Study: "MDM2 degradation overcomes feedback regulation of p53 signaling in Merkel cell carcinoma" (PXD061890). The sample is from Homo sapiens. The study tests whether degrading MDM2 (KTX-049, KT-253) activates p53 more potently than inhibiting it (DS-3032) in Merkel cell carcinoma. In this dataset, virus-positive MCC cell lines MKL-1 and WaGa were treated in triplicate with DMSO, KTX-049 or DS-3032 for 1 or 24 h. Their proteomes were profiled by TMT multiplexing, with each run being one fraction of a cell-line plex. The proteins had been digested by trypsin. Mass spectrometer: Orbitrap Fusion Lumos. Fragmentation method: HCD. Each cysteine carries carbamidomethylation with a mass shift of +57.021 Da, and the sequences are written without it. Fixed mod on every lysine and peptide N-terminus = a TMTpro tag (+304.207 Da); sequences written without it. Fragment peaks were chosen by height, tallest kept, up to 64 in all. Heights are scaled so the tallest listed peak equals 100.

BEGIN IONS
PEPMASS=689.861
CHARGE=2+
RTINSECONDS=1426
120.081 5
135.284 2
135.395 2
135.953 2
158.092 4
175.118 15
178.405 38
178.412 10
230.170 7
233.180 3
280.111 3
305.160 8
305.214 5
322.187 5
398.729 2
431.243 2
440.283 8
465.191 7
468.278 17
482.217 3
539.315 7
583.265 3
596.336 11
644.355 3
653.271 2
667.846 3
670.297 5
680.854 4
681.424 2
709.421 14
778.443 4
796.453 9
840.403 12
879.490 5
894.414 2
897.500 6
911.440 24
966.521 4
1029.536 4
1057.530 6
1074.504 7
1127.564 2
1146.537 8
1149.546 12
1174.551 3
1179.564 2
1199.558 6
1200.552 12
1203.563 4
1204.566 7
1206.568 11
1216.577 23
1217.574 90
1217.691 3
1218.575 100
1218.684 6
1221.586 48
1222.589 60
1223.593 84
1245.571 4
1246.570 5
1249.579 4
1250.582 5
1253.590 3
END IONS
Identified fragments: F immonium (120.081), y1-NH3 (158.092), y1 (175.118), y2-NH3 (305.160), whole tag (305.214), y2 (322.187), a1 (440.283), y3-NH3 (465.191), b1 (468.278), y3 (482.217), b2 (539.315), y4 (583.265), b3 (596.336), y5-NH3 (653.271), y5 (670.297), precursor-H2O++ (680.854), a4 (681.424), b4 (709.421), b5-H2O (778.443), b5 (796.453), y7 (840.403), b6-H2O (879.490), y8-NH3 (894.414), b6 (897.500), y8 (911.440), a7 (1029.536), b7 (1057.530)
ID: YAGLSTCFR
Certainty: 99%
Alternatives: none found
PTMs: only the fixed ones | Elemental formula: C55[13C]7H96N14[15N]2O17S | Matched intensity: 25% | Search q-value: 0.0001 | Protein: Serine--tRNA ligase, cytoplasmic (SARS1, P49591) | Position in protein: 294-302 | Species: Homo sapiens | Order taken from the database: none